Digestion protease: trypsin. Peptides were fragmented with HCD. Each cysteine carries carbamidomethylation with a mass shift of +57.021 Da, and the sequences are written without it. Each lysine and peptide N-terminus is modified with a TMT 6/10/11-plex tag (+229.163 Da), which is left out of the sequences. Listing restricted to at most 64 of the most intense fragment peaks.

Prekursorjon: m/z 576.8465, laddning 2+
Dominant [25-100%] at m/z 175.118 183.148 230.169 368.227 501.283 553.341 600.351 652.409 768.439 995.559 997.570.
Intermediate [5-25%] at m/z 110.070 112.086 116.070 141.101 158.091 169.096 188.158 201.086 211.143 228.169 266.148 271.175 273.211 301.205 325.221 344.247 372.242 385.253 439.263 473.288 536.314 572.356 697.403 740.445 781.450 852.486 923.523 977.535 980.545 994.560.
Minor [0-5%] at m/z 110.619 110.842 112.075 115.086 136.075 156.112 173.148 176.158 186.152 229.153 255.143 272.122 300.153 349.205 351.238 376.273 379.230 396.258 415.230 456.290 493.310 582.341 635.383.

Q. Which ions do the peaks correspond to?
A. y1 +R 175.118, y3 +PI 385.253, y4 +A 456.290, y5 +P 553.341, y6 +V 652.409, y7 +E 781.450, y8 +A 852.486, b1 +A 301.205, b2 +A 372.242, b3 +E 501.283, b4 +V 600.351, b5 +P 697.403, b6 +A 768.439, y1-NH3 158.091, y2-NH3 271.175, y3-NH3 368.227, y4-NH3 439.263, y5-NH3 536.314, y6-NH3 635.383, b4-H2O 582.341, a1 273.211, a2 344.247, a3 473.288, a4 572.356, a6 740.445, internal-PA-CO 141.101, internal-PA 169.096, internal-PI-CO 183.148, internal-AE 201.086, internal-PI 211.143, internal-PAP 266.148, internal-AEV 300.153, internal-PAPI 379.230, imm R-NH3 112.086, whole tag 230.169

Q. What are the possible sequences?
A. AAEVPAPIR
Probability correct: 0.99
Competing matches: none close

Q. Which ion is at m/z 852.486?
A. The peak at m/z 852.486 is the ion y8, which here means the last 8 residues (AEVPAPIR), charge 1+.

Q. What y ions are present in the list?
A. y1, y3, y4, y5, y6, y7 and y8.

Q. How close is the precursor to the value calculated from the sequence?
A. Compared with the calculated m/z (576.8506), the error amounts to -7.0 ppm.